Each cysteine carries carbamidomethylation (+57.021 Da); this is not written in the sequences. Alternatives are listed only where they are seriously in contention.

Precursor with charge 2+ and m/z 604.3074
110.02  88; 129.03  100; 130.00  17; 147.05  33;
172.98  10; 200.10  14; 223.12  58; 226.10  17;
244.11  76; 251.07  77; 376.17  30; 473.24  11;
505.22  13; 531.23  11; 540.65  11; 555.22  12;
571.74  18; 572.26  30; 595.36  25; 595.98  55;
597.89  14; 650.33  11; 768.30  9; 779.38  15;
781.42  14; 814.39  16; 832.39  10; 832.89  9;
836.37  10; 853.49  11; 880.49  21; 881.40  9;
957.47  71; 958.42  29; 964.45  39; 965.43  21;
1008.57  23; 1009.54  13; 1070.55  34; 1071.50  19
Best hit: HLE(+14.02)QQEGQPK 90%
PTMs: methylation on E3; Formula: C51H82N16O18; Calculated mass: 1206.5993 Da; Mass error: +0.8 ppm; Share of listed intensity explained: 64%; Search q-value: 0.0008; Species: Homo sapiens; Stretches of unproven order: none
Fragment annotation:
  147.05 y1+
  244.11 y2+
  814.39 y7+
  957.47 y8+
  1070.55 y9+
  251.07 b2+
  650.33 b5+
  779.38 b6+
  836.37 b7+
  964.45 b8+
  531.23 b9++
  129.03 y1-H2O+
  226.10 y2-H2O+
  376.17 b3-H2O+
  505.22 b4-NH3+
  223.12 a2+
  595.36 precursor-H2O++
  958.42 y8+ iso1
  965.43 b8+ iso1
  1071.50 y9+ iso1

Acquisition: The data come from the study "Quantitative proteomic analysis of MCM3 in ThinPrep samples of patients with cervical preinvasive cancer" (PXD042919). Biological source: Homo sapiens. Pilot clinical proteomics study testing whether proteins measured in residual ThinPrep cervical cytology samples (notably MCM3 and EVPL) can discriminate women with no lesion (NILM), ASC-US and low-grade lesion or worse (≥LSIL). These runs are the label-free DDA shotgun analyses of individual patient ThinPrep samples, measured in monthly batches on two Orbitrap instruments; targeted PRM was used for quantification. Conditions of this sample: material: cervical cytology cells (ThinPrep liquid-based sample); method: Orbitrap Fusion, DDA. The proteins were cleaved with trypsin. Fragment tolerance: 0.5 m/z.